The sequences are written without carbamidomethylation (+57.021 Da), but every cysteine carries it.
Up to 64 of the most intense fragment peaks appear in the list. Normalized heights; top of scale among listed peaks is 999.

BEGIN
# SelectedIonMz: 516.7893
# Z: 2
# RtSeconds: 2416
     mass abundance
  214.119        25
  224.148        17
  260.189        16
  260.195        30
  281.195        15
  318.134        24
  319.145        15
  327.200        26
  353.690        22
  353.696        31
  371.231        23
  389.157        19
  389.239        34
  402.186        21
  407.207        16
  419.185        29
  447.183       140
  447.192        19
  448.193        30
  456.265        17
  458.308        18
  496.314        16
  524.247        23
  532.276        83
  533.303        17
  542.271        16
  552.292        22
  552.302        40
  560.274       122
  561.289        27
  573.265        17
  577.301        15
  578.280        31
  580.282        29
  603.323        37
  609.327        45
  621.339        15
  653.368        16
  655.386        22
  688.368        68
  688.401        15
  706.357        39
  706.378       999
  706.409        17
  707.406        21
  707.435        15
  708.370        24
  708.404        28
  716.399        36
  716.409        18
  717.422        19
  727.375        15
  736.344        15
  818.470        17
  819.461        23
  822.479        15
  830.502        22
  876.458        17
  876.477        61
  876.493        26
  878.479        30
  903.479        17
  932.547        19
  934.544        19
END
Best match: GVGIPGYELK
Posterior probability: 0.99
PTMs: none | Chemical formula: C48H77N11O14 | Monoisotopic mass: 1031.5651 Da | Precursor error: -1.1 ppm | Backbone bonds with an ion: 7 of 9 | Protein match: Tungsten-containing aldehyde ferredoxin oxidoreductase (NEF87_000184, A0ABY6HK49) | Position in protein: 433-442 | Protein's organism: Candidatus Lokiarchaeum
Peak identities:
214.119 b3
260.195 y2
327.200 b4
353.690 y6²⁺
371.231 y3-H2O
389.239 y3
447.183 int PGYE
552.302 y4
560.274 int PGYEL
609.327 y5
688.368 y6-H2O
706.378 y6
819.461 y7
876.477 y8

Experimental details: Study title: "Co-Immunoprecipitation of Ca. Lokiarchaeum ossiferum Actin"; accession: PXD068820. Sample: Candidatus Lokiarchaeum ossiferum. Sample details: material: formaldehyde-crosslinked cell lysate; treatment: anti-Lokiactin antibody pull-down; extract: immunoprecipitation, on-bead digest. The proteins were cleaved with trypsin. Instrument of acquisition: timsTOF HT.